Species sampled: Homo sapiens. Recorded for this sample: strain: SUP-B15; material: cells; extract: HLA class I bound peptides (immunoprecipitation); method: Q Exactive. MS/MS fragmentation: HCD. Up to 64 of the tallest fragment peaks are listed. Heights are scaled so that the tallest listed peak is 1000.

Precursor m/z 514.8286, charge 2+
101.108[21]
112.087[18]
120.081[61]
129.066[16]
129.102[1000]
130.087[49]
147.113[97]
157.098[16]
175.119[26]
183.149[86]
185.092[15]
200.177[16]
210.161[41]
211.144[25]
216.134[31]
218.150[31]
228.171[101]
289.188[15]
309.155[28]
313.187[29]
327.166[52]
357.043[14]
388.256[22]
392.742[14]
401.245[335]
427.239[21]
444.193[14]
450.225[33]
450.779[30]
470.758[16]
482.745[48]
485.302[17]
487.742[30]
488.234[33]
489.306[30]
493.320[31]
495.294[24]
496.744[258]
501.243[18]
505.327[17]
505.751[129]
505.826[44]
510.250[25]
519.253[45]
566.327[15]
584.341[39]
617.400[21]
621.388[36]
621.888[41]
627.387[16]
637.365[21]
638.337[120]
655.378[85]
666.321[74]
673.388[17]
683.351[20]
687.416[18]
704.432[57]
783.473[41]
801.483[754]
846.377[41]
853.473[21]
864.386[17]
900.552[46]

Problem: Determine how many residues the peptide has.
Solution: Residue count: 10.

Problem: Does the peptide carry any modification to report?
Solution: No reportable modification.

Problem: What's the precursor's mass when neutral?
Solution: The neutral mass is 1027.643 Da, from (m/z − 1.00728) × 2.

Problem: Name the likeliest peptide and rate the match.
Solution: {"KVPSKTVAAK": "99%"}

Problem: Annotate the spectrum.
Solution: 147.113 [y1], 218.150 [y2], 289.188 [y3], 388.256 [y4], 489.306 [y5], 617.400 [y6], 704.432 [y7], 801.483 [y8], 401.245 [y8++], 900.552 [y9], 450.779 [y9++], 228.171 [b2], 129.102 [y1-H2O], 130.087 [y1-NH3], 783.473 [y8-H2O], 210.161 [b2-H2O], 211.144 [b2-NH3], 101.108 [a1], 200.177 [a2], 505.826 [precursor-H2O++], 313.187 [internal PSK], 584.341 [internal PSKTVA]

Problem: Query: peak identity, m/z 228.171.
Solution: m/z 228.171 corresponds to b2, i.e. the first 2 residues (KV), charge 1+.

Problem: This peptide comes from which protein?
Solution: DNA topoisomerase 2-beta (TOP2B, Q02880), residues 1486 to 1495.

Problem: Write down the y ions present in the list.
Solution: y1, y2, y3, y4, y5, y6, y7, y8 and y9.